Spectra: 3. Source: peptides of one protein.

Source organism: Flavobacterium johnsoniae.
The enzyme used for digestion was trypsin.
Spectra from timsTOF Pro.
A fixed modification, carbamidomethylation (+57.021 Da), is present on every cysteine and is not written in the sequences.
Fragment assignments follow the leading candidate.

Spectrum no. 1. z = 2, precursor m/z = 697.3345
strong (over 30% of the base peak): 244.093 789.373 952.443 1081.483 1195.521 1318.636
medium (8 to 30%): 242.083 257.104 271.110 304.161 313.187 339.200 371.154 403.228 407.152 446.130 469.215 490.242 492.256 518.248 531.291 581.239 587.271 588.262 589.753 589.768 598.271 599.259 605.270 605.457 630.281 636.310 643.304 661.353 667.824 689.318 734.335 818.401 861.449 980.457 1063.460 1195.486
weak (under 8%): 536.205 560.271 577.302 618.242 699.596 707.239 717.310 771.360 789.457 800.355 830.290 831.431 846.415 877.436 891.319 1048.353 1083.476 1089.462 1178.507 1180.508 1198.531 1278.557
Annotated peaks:
y3: 403.228
y4: 531.291
y6: 789.373
y7: 952.443
y8: 1081.483
y9: 1195.521
y9 2+: 598.271
b3: 313.187
b6: 734.335
y5-NH3: 643.304
y6-H2O: 771.360
y8-H2O: 1063.460
y9-NH3: 1178.507
y9-NH3 2+: 589.753
b5-H2O: 587.271
b5-NH3: 588.262
b6-NH3: 717.310
int. NE: 244.093
Sequences that fit: {"VVNEYEEQDLR": "99%"}

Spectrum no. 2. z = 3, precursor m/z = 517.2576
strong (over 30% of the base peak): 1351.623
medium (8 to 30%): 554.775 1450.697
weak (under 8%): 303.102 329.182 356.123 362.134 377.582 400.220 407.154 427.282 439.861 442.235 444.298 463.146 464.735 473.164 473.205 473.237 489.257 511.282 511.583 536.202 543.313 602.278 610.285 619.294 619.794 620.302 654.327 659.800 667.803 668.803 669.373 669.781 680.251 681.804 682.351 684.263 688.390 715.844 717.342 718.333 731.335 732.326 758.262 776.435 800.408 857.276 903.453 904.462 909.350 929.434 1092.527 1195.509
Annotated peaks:
y3: 444.298
y7 2+: 473.237
y8 2+: 554.775
y9 2+: 619.294
y10: 1351.623
y11: 1450.697
b4: 442.235
y3-NH3: 427.282
y5-H2O: 669.373
y7-NH3 2+: 464.735
y9-H2O 2+: 610.285
y10-NH3 2+: 667.803
y11-NH3 2+: 717.342
p-NH3 3+: 511.583
int. NEY: 407.154
int. NEYE: 536.202
Sequences that fit: {"VVNEYEEQDLRR": "99%"}

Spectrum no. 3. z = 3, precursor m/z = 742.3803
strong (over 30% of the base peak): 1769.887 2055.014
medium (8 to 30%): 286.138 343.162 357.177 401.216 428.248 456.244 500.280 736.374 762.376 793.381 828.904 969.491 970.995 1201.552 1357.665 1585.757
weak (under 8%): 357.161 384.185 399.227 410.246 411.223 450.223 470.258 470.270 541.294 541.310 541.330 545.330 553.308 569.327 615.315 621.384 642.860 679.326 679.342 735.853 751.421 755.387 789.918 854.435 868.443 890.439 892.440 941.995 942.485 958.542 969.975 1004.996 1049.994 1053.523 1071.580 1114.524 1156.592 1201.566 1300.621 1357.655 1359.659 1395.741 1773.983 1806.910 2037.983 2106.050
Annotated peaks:
y3: 401.216
y4: 500.280
y5: 615.315
y6: 762.376
y7: 890.439
y9: 1114.524
y10: 1201.566
y11: 1300.621
y12: 1357.655
y12 2+: 679.326
y14: 1585.757
y14 2+: 793.381
y15 2+: 828.904
y16: 1769.887
y17 2+: 941.995
y19: 2055.014
b3: 286.138
b4: 343.162
b5: 456.244
b6: 569.327
b8: 755.387
y3-NH3: 384.185
y19-NH3: 2037.983
b17-H2O 2+: 854.435
b18-H2O: 1806.910
a5: 428.248
a6: 541.330
p-H2O 3+: 736.374
int. ADLG: 357.177
Sequences that fit: {"AVDGILADLGVSSHQFDVPER": "99%"}

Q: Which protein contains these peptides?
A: Ribosomal RNA small subunit methyltransferase H (rsmH, A5FIX6).

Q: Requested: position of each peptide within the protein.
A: AVDGILADLGVSSHQFDVPER (92-112), VVNEYEEQDLR (137-147), VVNEYEEQDLRR (137-148).

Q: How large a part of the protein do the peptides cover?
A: 11% of the protein: 33 of 302 residues.